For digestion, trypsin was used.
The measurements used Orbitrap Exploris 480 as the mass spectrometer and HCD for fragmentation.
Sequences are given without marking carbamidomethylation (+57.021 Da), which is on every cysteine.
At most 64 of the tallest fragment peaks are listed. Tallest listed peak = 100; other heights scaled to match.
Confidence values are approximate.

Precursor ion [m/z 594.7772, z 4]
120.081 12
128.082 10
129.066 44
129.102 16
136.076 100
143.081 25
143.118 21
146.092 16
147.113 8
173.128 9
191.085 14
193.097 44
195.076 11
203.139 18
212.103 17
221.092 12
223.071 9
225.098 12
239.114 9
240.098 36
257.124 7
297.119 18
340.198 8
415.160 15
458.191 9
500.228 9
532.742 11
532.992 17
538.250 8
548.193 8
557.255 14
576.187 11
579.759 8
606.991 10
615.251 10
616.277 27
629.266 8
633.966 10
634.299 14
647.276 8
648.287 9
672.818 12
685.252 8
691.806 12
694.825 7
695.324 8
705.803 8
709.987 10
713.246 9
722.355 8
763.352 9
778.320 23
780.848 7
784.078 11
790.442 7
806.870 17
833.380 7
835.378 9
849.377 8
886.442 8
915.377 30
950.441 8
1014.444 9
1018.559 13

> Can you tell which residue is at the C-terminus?
Alanine, A.

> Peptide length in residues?
20 amino acid residues.

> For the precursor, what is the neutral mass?
Neutral mass: 2375.080 Da; formula: (m/z − 1.00728) × 4.

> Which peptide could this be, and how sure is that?
- QQGYSTVSHFNIVHYDCHLA (confidence 99%)

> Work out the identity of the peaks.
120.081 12 Imm-F
128.082 10 unassigned
129.066 44 unassigned
129.102 16 unassigned
136.076 100 Imm-Y
143.081 25 unassigned
143.118 21 unassigned
146.092 16 unassigned
147.113 8 unassigned
173.128 9 unassigned
191.085 14 unassigned
193.097 44 int GY-CO
195.076 11 unassigned
203.139 18 y2
212.103 17 unassigned
221.092 12 int GY
223.071 9 unassigned
225.098 12 int SH
239.114 9 b2-H2O
240.098 36 b2-NH3
257.124 7 b2
297.119 18 b3-NH3
340.198 8 y3
415.160 15 unassigned
458.191 9 y7²⁺
500.228 9 y4
532.742 11 unassigned
532.992 17 unassigned
538.250 8 y13³⁺
548.193 8 unassigned
557.255 14 unassigned
576.187 11 int HYDC
579.759 8 unassigned
606.991 10 unassigned
615.251 10 y5
616.277 27 b11-H2O²⁺
629.266 8 unassigned
633.966 10 y16³⁺
634.299 14 y16³⁺ 13C
647.276 8 b6-H2O
648.287 9 unassigned
672.818 12 b12-H2O²⁺
685.252 8 unassigned
691.806 12 unassigned
694.825 7 y11²⁺
695.324 8 y11²⁺ 13C
705.803 8 unassigned
709.987 10 unassigned
713.246 9 unassigned
722.355 8 b13-H2O²⁺
763.352 9 y12²⁺
778.320 23 y6
780.848 7 unassigned
784.078 11 unassigned
790.442 7 unassigned
806.870 17 y13²⁺
833.380 7 b8-H2O
835.378 9 unassigned
849.377 8 unassigned
886.442 8 unassigned
915.377 30 y7
950.441 8 y16²⁺
1014.444 9 y8
1018.559 13 unassigned

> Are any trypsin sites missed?
Zero.

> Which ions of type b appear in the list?
b2.

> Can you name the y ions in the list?
y2, y3, y4, y5, y6, y7, y8, y11, y12, y13 and y16.